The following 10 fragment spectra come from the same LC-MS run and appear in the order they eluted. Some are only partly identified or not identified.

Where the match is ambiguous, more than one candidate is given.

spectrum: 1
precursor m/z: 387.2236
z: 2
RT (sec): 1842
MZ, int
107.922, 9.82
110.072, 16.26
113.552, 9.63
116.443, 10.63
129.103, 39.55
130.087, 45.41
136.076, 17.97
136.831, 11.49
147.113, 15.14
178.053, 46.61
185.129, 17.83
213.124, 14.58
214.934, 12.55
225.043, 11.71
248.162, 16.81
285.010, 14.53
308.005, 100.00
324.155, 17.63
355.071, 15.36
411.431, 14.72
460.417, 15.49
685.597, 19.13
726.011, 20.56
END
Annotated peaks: none made
Top hit: unknown

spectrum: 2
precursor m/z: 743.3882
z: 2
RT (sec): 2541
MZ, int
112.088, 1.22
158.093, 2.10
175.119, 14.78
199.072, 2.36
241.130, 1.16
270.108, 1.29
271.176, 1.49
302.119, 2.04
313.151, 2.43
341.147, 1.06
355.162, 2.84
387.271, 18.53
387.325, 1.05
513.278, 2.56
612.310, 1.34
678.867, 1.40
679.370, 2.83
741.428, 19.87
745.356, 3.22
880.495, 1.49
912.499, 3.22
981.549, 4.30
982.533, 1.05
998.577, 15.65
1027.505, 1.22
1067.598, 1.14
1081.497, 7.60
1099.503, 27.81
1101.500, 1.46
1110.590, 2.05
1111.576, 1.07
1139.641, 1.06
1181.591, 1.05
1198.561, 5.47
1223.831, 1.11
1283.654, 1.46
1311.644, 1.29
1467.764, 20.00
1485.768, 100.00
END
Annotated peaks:
| m/z | ion |
|---|---|
| 175.119 | y1+ |
| 387.271 | y3+ |
| 741.428 | y7+ |
| 998.577 | y9+ |
| 678.867 | y13++ |
| 745.356 | b7+ |
| 1099.503 | b11+ |
| 1198.561 | b12+ |
| 1311.644 | b13+ |
| 158.093 | y1-NH3+ |
| 271.176 | y2-NH3+ |
| 880.495 | y8-NH3+ |
| 981.549 | y9-NH3+ |
| 1110.590 | y10-NH3+ |
| 199.072 | b2-H2O+ |
| 270.108 | b3-H2O+ |
| 341.147 | b4-H2O+ |
| 1081.497 | b11-H2O+ |
| 1283.654 | a13+ |
| 1485.768 | parent+ |
| 355.162 | internal PAAD |
| 112.088 | immonium R-NH3 |
Top hit: ESAAETRPAADVIR (probable, 90%)

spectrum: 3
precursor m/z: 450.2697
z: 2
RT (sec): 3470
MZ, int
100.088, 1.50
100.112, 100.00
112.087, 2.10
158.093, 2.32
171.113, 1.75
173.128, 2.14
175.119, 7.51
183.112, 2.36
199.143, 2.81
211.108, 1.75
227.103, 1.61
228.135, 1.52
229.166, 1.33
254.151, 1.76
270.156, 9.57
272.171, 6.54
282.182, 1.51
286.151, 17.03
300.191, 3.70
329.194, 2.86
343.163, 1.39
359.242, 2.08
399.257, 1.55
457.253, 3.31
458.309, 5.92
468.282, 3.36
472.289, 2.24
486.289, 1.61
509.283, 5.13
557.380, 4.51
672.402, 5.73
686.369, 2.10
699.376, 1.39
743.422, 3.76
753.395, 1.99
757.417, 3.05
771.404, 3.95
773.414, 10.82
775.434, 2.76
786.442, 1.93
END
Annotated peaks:
| m/z | ion |
|---|---|
| 175.119 | y1+ |
| 359.242 | y3+ |
| 458.309 | y4+ |
| 557.380 | y5+ |
| 672.402 | y6+ |
| 786.442 | y7+ |
| 228.135 | b2+ |
| 343.163 | b3+ |
| 158.093 | y1-NH3+ |
| 211.108 | b2-NH3+ |
| 112.087 | immonium R-NH3 |
Top hit: LNDVVAIR (probable, 90%)

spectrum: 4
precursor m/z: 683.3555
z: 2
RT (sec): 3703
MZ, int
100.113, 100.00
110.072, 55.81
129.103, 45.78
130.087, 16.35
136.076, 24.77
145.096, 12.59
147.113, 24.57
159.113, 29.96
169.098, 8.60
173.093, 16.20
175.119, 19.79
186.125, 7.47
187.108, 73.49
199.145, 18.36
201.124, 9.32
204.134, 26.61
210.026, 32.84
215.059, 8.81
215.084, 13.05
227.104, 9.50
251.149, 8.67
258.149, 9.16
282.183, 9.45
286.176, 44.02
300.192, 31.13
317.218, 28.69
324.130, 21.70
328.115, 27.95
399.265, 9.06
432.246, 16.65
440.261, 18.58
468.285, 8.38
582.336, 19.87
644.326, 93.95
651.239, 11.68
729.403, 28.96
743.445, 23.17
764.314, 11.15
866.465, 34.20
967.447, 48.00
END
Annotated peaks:
| m/z | ion |
|---|---|
| 147.113 | y1+ |
| 204.134 | y2+ |
| 317.218 | y3+ |
| 432.246 | y4+ |
| 644.326 | y6+ |
| 967.447 | y9+ |
| 187.108 | b2+ |
| 286.176 | b3+ |
| 399.265 | b4+ |
| 129.103 | y1-H2O+ |
| 130.087 | y1-NH3+ |
| 186.125 | y2-H2O+ |
| 300.192 | y3-NH3+ |
| 169.098 | b2-H2O+ |
| 159.113 | a2+ |
| 199.145 | internal VV |
| 251.149 | internal IH |
| 324.130 | internal HAD |
| 328.115 | internal DPD |
| 110.072 | immonium H |
Top hit: SVVIHADPDDLGK (confident, 99%)

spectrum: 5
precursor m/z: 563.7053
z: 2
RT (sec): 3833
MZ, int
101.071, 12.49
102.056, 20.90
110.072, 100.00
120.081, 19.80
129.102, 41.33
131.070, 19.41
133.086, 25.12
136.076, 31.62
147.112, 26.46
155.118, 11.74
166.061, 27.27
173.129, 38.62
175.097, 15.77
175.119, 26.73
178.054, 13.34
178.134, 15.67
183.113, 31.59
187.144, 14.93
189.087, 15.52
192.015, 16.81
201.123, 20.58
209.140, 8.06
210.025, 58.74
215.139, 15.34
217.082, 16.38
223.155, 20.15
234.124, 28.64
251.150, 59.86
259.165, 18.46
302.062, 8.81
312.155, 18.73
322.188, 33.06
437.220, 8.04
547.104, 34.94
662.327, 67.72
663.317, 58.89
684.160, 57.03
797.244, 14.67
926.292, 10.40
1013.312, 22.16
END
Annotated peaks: none made
Top hit: unassigned

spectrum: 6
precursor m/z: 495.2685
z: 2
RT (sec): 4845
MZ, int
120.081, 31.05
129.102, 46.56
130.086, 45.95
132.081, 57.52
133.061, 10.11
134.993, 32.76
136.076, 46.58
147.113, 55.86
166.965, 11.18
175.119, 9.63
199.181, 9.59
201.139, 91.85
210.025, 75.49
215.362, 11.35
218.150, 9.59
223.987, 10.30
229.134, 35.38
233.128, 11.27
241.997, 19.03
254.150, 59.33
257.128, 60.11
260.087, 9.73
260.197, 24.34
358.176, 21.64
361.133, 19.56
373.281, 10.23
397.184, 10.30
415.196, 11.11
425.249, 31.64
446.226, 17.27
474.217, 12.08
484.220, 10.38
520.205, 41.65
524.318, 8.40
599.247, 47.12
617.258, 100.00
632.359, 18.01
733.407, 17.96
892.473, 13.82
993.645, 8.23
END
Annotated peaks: none made
Top hit: none found

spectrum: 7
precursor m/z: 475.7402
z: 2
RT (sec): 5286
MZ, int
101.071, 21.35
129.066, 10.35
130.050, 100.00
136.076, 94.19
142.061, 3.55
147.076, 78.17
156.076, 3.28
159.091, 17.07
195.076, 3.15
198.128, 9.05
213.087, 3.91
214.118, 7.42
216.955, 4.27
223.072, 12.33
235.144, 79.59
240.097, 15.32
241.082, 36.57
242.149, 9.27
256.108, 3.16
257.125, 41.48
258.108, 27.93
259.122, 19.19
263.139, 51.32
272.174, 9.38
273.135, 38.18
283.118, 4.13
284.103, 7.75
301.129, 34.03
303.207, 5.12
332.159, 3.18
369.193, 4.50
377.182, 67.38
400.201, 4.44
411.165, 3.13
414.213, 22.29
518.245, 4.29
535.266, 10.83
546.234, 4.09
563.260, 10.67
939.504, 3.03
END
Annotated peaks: none made
Top hit: no peptide assigned

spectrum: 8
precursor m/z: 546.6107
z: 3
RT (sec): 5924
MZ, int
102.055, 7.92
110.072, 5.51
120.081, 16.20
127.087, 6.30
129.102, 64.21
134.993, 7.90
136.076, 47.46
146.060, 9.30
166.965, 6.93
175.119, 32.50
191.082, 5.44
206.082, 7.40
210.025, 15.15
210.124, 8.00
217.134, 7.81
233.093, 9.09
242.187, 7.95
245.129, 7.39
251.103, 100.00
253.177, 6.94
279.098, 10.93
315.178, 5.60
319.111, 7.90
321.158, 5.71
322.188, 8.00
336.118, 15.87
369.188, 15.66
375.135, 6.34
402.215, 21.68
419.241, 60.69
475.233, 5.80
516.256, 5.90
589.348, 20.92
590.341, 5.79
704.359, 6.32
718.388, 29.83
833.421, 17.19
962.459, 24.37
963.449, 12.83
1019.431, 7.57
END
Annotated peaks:
| m/z | ion |
|---|---|
| 175.119 | y1+ |
| 322.188 | y2+ |
| 419.241 | y3+ |
| 210.124 | y3++ |
| 589.348 | y5+ |
| 718.388 | y6+ |
| 833.421 | y7+ |
| 962.459 | y8+ |
| 279.098 | b2+ |
| 336.118 | b3+ |
| 402.215 | y3-NH3+ |
| 251.103 | a2+ |
| 217.134 | internal PF-CO |
| 242.187 | internal LK |
| 245.129 | internal PF |
| 102.055 | immonium E |
| 120.081 | immonium F |
| 136.076 | immonium Y |
Top hit: DYGVLKEDEGIPFR (confident, 99%)

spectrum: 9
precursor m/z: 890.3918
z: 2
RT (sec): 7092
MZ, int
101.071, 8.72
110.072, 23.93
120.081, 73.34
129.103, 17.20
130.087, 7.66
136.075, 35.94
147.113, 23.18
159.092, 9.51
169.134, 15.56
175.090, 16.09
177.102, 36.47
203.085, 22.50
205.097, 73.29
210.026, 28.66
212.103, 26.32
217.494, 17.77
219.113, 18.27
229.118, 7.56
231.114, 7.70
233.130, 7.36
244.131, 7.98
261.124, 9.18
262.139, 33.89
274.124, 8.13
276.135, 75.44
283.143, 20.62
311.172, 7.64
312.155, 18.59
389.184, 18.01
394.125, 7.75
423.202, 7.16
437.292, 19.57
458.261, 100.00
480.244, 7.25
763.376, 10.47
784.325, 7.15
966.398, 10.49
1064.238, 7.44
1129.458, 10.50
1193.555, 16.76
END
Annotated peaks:
| m/z | ion |
|---|---|
| 147.113 | y1+ |
| 262.139 | y2+ |
| 458.261 | y4+ |
| 966.398 | y8+ |
| 1129.458 | y9+ |
| 205.097 | b2+ |
| 276.135 | b3+ |
| 423.202 | b4+ |
| 129.103 | y1-H2O+ |
| 130.087 | y1-NH3+ |
| 244.131 | y2-H2O+ |
| 177.102 | a2+ |
| 219.113 | internal FA |
| 229.118 | internal VE |
| 312.155 | internal DPV |
| 394.125 | internal YDD |
| 120.081 | immonium F |
| 136.075 | immonium Y |
Top hit: GFAFVEYDDYDPVDK (confident, 99%)

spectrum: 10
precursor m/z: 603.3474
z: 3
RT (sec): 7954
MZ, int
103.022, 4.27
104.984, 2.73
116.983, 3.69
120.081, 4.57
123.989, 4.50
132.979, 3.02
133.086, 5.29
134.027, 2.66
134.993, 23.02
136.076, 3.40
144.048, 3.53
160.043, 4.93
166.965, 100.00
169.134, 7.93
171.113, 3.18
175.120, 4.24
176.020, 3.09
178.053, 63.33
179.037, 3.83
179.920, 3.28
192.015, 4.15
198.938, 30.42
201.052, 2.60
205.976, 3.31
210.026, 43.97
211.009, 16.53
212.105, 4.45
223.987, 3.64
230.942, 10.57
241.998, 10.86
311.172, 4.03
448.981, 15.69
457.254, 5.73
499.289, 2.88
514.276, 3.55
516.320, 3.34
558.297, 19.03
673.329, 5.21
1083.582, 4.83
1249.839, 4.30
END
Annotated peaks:
| m/z | ion |
|---|---|
| 175.120 | y1+ |
| 457.254 | y4+ |
| 558.297 | y5+ |
| 673.329 | y6+ |
| 1083.582 | y10+ |
| 499.289 | b6+ |
| 212.105 | b3-H2O+ |
| 311.172 | b4-H2O+ |
Top hit: AASVVALLPVTLDTPANR (probable, 90%)

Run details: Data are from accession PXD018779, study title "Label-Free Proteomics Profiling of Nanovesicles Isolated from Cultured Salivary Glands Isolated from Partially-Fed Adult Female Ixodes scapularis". Organism: Ixodes scapularis. Extracellular vesicles secreted by ex vivo cultured salivary glands of partially fed adult female Ixodes scapularis were purified on a sucrose density gradient and their protein cargo was characterised by label-free proteomics. This is a descriptive cargo catalogue from two independent vesicle preparations, with no compared conditions. Conditions of this sample: material: salivary gland extracellular vesicles; time: partially fed adult female, 24 hours ex vivo culture; medium: L15C300 vesicle-free medium; extract: sucrose gradient vesicle fraction. The peptides result from digestion with trypsin. Spectra were acquired on Q Exactive HF.